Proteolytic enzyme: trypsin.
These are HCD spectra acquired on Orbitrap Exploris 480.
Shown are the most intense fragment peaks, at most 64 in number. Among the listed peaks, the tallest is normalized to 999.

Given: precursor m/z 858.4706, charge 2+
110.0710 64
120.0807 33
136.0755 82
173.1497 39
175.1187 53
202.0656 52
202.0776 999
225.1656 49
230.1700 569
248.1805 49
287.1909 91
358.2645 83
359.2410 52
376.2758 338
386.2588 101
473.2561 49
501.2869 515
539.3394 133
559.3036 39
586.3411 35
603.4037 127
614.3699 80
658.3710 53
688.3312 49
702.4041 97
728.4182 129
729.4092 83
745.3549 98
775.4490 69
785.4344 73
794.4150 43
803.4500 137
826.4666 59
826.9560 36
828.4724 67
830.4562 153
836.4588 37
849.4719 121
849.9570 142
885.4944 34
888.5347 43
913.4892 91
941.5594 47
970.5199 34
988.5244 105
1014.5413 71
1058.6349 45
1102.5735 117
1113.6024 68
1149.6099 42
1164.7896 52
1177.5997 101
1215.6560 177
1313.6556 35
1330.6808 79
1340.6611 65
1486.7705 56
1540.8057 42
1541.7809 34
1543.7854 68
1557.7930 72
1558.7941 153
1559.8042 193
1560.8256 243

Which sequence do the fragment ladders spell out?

Converting the precursor at m/z 858.4706 (2+) to neutral mass gives 1714.927 Da.

In the y series, reading runs from the C-terminus and begins at water plus a proton (19.018):
y1 376.2758: +357.2580 = K(+229.16)
y2 539.3394: +163.0636 = Y
y3 702.4041: +163.0647 = Y
y4 803.4500: +101.0459 = T
y6 988.5244: +185.0744 = maybe A + N, or G + Q; order not shown
y7 1102.5735: +114.0491 = N
y8 1215.6560: +113.0825 = L/I
y9 1330.6808: +115.0248 = D
MH+ minus the last y ion: 385.25 = maybe R, or G + V, after taking off the terminal +229.16; order not shown

From the N-terminus, the b series, with one proton (1.007) as its origin:
b1 287.1909: +286.1836 = G with the terminal +229.16
b2 386.2588: +99.0679 = V
b3 501.2869: +115.0281 = D
b4 614.3699: +113.0830 = L/I
b5 728.4182: +114.0483 = N
b6 785.4344: +57.0162 = G
b7 913.4892: +128.0548 = Q
b8 1014.5413: +101.0521 = T
b9 1177.5997: +163.0584 = Y
b10 1340.6611: +163.0614 = Y
End of the b ladder to MH+ - H2O: 357.26 = K(+229.16)

The assignment is [+229.1629]-GVDINGQTYYK[+229.1629], and calculation gives its mass as 1714.930 Da. The steps do not tell L from I, so the letters chosen there are not shown by the ladders.

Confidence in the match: 0.99
Peaks accounted for:
mz,ion
376.2758,y1
539.3394,y2
702.4041,y3
803.4500,y4
988.5244,y6
1102.5735,y7
1215.6560,y8
1330.6808,y9
287.1909,b1
386.2588,b2
501.2869,b3
614.3699,b4
728.4182,b5
785.4344,b6
913.4892,b7
1014.5413,b8
1177.5997,b9
1340.6611,b10
970.5199,y6-H2O
1313.6556,y9-NH3
358.2645,a2
885.4944,a7
1149.6099,a9
849.4719,precursor-H2O 2+
849.9570,precursor-NH3 2+
136.0755,immonium Y
230.1700,intact tag
Apparently also in the isolation window: [+229.1629]-SQNVAVIGDGGIK[+229.1629], charge 2, m/z 858.51; its peaks: b3 559.3036, y4 603.4037, b4 658.3710, b5 729.4092, y6 775.4490, b6 828.4724, y7 888.5347, b7 941.5594, y9 1058.6349, b9 1113.6024